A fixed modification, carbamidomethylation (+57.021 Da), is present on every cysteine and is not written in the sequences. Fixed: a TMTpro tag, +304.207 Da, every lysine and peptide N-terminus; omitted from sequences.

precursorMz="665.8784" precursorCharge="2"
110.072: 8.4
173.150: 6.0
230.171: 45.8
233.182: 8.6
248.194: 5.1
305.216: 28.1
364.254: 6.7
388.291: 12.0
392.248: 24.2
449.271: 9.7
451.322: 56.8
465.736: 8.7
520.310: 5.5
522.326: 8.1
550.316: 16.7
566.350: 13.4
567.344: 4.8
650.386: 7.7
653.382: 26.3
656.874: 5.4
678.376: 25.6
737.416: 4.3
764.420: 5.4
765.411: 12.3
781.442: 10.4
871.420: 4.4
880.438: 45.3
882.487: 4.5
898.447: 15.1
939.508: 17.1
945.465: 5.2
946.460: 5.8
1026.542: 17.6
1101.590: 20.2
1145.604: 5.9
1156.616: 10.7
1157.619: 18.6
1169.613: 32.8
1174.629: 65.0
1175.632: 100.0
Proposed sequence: SGTQSDK
Confidence: very strong, 99%
Modified residues: only the fixed ones
Monoisotopic mass: 1329.7385 Da
Explained intensity: 45%
Cleavages seen: 6 of 6
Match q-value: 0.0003
Species: Mus musculus
Order not fixed by the main ion series: none
Peak identities:
110.072: 8.4 [unknown]
173.150: 6.0 [unknown]
230.171: 45.8 [unknown]
233.182: 8.6 [unknown]
248.194: 5.1 [unknown]
305.216: 28.1 [whole tag]
364.254: 6.7 [a1]
388.291: 12.0 [unknown]
392.248: 24.2 [b1]
449.271: 9.7 [b2]
451.322: 56.8 [y1]
465.736: 8.7 [unknown]
520.310: 5.5 [unknown]
522.326: 8.1 [a3]
550.316: 16.7 [b3]
566.350: 13.4 [y2]
567.344: 4.8 [unknown]
650.386: 7.7 [a4]
653.382: 26.3 [y3]
656.874: 5.4 [prec-H2O++]
678.376: 25.6 [b4]
737.416: 4.3 [a5]
764.420: 5.4 [y4-NH3]
765.411: 12.3 [b5]
781.442: 10.4 [y4]
871.420: 4.4 [unknown]
880.438: 45.3 [b6]
882.487: 4.5 [y5]
898.447: 15.1 [unknown]
939.508: 17.1 [y6]
945.465: 5.2 [unknown]
946.460: 5.8 [unknown]
1026.542: 17.6 [unknown]
1101.590: 20.2 [unknown]
1145.604: 5.9 [unknown]
1156.616: 10.7 [unknown]
1157.619: 18.6 [unknown]
1169.613: 32.8 [unknown]
1174.629: 65.0 [unknown]
1175.632: 100.0 [unknown]

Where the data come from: Source organism: Mus musculus. The sample: material: medial prefrontal cortex. Digestion: trypsin. Recorded on Orbitrap Fusion Lumos.